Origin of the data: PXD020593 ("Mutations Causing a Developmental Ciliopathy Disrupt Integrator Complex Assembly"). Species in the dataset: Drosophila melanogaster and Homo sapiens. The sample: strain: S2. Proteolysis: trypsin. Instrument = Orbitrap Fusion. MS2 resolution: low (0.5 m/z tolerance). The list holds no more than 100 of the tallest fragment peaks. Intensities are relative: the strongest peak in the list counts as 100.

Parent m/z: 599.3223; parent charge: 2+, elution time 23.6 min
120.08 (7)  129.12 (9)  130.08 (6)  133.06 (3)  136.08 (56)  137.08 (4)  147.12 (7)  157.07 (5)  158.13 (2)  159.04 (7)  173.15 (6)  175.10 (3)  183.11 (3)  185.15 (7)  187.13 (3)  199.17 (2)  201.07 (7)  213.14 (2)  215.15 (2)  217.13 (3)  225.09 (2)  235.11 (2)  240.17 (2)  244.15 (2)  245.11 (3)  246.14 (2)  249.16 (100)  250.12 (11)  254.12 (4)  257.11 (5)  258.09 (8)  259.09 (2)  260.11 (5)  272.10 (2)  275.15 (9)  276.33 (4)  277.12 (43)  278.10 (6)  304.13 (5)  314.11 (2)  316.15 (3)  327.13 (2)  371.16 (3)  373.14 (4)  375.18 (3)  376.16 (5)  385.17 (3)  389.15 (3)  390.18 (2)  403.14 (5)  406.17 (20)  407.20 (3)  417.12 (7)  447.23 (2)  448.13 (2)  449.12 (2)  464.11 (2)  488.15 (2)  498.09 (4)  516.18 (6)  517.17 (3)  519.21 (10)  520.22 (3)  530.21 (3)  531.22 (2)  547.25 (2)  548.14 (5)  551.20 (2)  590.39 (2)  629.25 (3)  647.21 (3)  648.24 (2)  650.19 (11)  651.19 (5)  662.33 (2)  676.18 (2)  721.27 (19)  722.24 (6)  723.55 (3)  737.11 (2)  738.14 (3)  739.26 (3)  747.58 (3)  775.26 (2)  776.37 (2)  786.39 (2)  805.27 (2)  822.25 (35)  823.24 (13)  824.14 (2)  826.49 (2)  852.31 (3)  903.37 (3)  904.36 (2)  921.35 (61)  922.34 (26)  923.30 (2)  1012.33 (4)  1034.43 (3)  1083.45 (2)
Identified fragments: y1 at 147.12, y2 at 275.15, y3 at 406.17, y4 at 519.21, y5 at 650.19, y6 at 721.27, y7 at 822.25, y8 at 921.35, b2 at 277.12, b3 at 376.16, b5 at 548.14, y1-H2O at 129.12, y2-H2O at 257.11, y2-NH3 at 258.09, y3-NH3 at 389.15, y8-H2O at 903.37, b5-H2O at 530.21, a2 at 249.16, y3 isotope at 407.20, y5 isotope at 651.19, y6 isotope at 722.24, y7 isotope at 823.24, y8 isotope at 922.34
Matches:
1. YIVTAMIMQK 0.99
Modifications: none
Elemental formula: C54H92N12O14S2
Calculated mass: 1196.6297 Da
Mass error: +0.3 ppm
Share of listed intensity explained: 57%
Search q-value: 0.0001
From protein: Dynein light chain Tctex-type (Dlc90F, Q94524)
Organism: Drosophila melanogaster
Observed mass: 1196.630 Da